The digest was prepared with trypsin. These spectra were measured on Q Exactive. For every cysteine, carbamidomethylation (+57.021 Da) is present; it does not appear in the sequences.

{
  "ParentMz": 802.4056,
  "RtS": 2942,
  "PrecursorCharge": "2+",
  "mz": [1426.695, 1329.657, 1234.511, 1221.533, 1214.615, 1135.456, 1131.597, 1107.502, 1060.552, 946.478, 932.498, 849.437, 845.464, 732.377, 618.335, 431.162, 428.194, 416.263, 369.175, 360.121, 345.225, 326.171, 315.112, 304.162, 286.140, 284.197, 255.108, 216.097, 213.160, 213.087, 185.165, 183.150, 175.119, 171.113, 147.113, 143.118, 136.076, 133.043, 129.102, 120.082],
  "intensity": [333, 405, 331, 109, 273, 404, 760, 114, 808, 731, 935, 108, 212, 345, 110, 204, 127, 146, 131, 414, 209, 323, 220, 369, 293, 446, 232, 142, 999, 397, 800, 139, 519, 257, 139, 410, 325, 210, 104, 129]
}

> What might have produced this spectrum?
LPDM(ox)AQSLNAMAGLR
ID confidence: almost certain, 99%

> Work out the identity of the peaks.
932.498 y9
1060.552 y10
1131.597 y11
175.119 y1
360.121 internal PDM(ox)
1329.657 y13-64
732.377 y7
326.171 b3
845.464 y8
345.225 y3
431.162 internal PDM(ox)A
416.263 y4
183.150 a2
618.335 y6

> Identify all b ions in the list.
b3.